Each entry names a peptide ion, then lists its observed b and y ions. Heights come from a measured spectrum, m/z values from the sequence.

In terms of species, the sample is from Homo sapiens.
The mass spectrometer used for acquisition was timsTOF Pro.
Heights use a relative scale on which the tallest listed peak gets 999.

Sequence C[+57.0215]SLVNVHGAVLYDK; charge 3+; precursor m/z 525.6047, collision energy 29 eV
262.140/548(y_2) 451.740/999(y_8(2+)) 501.274/928(y_9(2+)) 538.287/654(y_4) 558.296/354(y_10(2+)) 574.265/610(b_5) 607.830/654(y_11(2+)) 707.888/796(y_13(2+))
708.393/654(y_6) 765.414/716(y_7) 902.473/707(y_8) 1001.541/354(y_9) 1037.520/469(b_10)

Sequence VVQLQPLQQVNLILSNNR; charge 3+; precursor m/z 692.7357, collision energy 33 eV
327.203/999(b_3) 403.205/487(y_3) 440.287/288(b_4) 490.237/512(y_4) 568.345/339(b_5) 603.321/576(y_5) 665.398/288(b_6) 716.405/432(y_6)
754.931/453(y_13(2+)) 778.482/106(b_7) 829.489/601(y_7) 906.541/398(b_8) 943.532/699(y_8) 1034.599/453(b_9) 1042.600/279(y_9) 1170.659/42(y_10)
1247.711/38(b_11)

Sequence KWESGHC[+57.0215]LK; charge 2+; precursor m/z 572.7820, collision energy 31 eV
420.228/592(y_3) 614.308/521(y_5) 701.340/999(y_6) 830.383/599(y_7) 998.451/271(b_8) 1016.462/514(y_8)

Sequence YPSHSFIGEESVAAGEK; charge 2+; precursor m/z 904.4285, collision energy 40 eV
404.214/816(y_4) 475.251/999(y_5) 574.320/982(y_6) 832.399/758(b_7) 889.420/350(b_8) 919.437/483(y_9) 976.458/108(y_10) 1147.505/400(b_10)
1236.611/425(y_12) 1323.643/749(y_13)

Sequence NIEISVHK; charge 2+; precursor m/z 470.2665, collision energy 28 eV
284.172/400(y_2) 383.240/435(y_3) 470.261/999(b_4) 583.356/557(y_5) 656.361/528(b_6) 712.399/564(y_6)

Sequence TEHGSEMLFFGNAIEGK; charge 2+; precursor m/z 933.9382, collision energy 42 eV
333.177/660(y_3) 368.156/231(b_3) 425.178/900(b_4) 631.341/198(y_6) 641.253/561(b_6) 688.362/999(y_7) 772.293/974(b_7) 835.431/595(y_8)
982.499/545(y_9) 1032.446/702(b_9) 1179.514/528(b_10)

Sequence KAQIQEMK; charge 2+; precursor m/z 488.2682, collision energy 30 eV
328.198/873(b_3) 441.282/504(b_4) 535.254/756(y_4) 569.341/441(b_5) 648.339/738(y_5) 698.383/999(b_6) 829.424/630(b_7) 847.434/216(y_7)

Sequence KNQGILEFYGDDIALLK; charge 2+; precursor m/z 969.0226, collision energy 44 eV
373.281/640(y_3) 444.318/723(y_4) 541.309/999(b_5) 557.402/800(y_5) 654.393/698(b_6) 672.429/295(y_6) 783.436/602(b_7) 787.456/288(y_7)
844.477/468(y_8) 930.504/173(b_8) 1007.541/577(y_9) 1154.609/500(y_10) 1380.643/448(b_12)

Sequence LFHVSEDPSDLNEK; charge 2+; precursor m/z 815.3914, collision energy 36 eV
276.155/421(y_2) 398.219/805(b_3) 497.287/740(b_4) 503.282/231(y_4) 584.319/611(b_5) 713.362/180(b_6) 802.394/999(y_7) 828.389/176(b_7)
917.421/518(y_8) 1046.464/412(y_9) 1127.500/287(b_10) 1133.496/287(y_10) 1232.564/384(y_11) 1354.627/213(b_12) 1369.623/310(y_12)

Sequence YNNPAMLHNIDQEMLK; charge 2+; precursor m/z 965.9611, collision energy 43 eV
278.114/245(b_2) 391.237/999(y_3) 392.156/398(b_3) 489.209/326(b_4) 520.280/357(y_4) 560.246/265(b_5) 648.339/163(y_5) 691.287/510(b_6)
763.365/194(y_6) 804.371/790(b_7) 876.450/347(y_7) 941.430/423(b_8) 990.492/658(y_8) 1127.551/347(y_9) 1168.557/229(b_10) 1240.635/245(y_10)
1283.584/321(b_11) 1371.676/637(y_11) 1411.642/341(b_12) 1442.713/423(y_12) 1539.766/255(y_13)

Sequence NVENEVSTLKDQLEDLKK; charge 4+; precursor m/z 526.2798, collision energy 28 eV
275.208/999(y_2) 388.292/540(y_3) 457.204/852(b_4) 503.319/53(y_4) 586.247/488(b_5) 615.304/664(b_11(2+)) 615.359/681(y_10(2+)) 632.361/405(y_5)
665.882/629(y_11(2+)) 679.333/500(b_12(2+)) 709.398/464(y_12(2+)) 745.445/482(y_6) 758.933/570(y_13(2+)) 823.454/688(y_14(2+)) 873.504/112(y_7) 988.531/623(y_8)
1116.626/400(y_9)